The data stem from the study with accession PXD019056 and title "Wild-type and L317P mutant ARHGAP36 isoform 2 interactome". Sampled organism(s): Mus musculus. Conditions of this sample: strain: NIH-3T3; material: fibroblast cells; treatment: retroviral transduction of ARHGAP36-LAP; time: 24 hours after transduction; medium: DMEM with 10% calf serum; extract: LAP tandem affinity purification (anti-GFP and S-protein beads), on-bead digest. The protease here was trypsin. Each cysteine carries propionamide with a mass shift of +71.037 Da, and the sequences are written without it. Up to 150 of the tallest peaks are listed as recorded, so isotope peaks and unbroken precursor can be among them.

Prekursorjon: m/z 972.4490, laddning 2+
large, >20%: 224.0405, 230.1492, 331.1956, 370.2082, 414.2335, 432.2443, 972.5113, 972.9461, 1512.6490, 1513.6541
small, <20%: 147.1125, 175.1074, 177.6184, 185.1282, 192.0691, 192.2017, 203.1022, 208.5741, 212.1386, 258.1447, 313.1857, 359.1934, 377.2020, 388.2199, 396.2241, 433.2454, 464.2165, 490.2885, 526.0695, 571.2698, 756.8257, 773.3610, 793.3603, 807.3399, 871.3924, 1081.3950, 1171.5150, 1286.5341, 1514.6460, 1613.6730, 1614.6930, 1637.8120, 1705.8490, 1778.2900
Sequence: TTKTPEDGGYTCEITEK
ID confidence: 99%
Share of listed intensity explained: 68%; Bond coverage: 9 of 16; From protein: Microtubule-associated protein 1B (Map1b, B2RQQ5); Protein positions: 1925-1941; Species: Mus musculus; Order not fixed by the main ion series: P5-E6, G8-T11, C12-E13, T15-E16
Labelled peaks: 147.1125 is y1, 175.1074 is a2, 203.1022 is b2, 212.1386 is int TK-H2O, 230.1492 is int TK, 258.1447 is y2-H2O, 313.1857 is b3-H2O, 331.1956 is b3, 359.1934 is y3-H2O, 377.2020 is y3, 414.2335 is b4-H2O, 432.2443 is b4, 433.2454 is b4 M+1, 490.2885 is y4, 756.8257 is y13++, 773.3610 is b7, 793.3603 is y6, 807.3399 is y14++, 871.3924 is y15++, 1171.5150 is y10, 1286.5341 is y11, 1512.6490 is y13, 1513.6541 is y13 M+1, 1514.6460 is y13 M+2, 1613.6730 is y14